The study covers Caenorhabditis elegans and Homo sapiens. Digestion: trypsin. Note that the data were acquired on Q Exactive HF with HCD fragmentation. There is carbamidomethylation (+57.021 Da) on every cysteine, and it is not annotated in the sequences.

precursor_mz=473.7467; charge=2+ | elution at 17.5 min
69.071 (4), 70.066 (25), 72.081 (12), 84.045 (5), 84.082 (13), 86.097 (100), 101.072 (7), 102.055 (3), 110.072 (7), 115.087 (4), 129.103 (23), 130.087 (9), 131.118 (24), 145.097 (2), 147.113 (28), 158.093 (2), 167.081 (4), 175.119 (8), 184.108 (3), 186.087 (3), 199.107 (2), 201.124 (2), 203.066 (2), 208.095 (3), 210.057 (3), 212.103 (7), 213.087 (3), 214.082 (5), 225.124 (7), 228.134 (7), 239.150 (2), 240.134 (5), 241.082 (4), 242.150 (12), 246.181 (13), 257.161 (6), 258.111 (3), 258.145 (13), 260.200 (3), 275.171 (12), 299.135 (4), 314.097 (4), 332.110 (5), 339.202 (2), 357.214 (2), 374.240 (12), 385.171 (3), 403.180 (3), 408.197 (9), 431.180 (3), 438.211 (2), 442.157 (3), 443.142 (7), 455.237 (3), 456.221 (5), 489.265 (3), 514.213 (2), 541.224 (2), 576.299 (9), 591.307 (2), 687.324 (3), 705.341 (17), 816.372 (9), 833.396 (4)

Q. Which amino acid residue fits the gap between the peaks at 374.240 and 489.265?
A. Spacing 115.025 -> aspartate (D), residue mass 115.027.

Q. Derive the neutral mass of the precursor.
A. Take the m/z, subtract 1.00728, multiply what remains by 2, and you get 945.479 Da.

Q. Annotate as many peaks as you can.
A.
  147.113 y1
  275.171 y2
  374.240 y3
  489.265 y4
  576.299 y5
  705.341 y6
  833.396 y7
  242.150 b2
  129.103 y1-H2O
  130.087 y1-NH3
  257.161 y2-H2O
  258.145 y2-NH3
  357.214 y3-NH3
  687.324 y6-H2O
  816.372 y7-NH3
  408.197 y7-H2O^2+
  225.124 b2-NH3
  203.066 internal SD
  228.134 internal VQ
  314.097 internal ESD-H2O
  332.110 internal ESD
  431.180 internal ESDV
  72.081 imm V
  84.045 imm E-H2O
  84.082 imm K-NH3
  86.097 imm L/I
  101.072 imm Q
  102.055 imm E

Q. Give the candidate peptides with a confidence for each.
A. IQESDVQK 99%

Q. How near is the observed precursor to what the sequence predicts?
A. +2.2 ppm, based on a calculated m/z of 473.7456.

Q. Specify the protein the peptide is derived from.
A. Peptidase M16 N-terminal domain-containing protein (ucr-2.3, Q9TZ33, Caenorhabditis elegans), residues 394 to 401.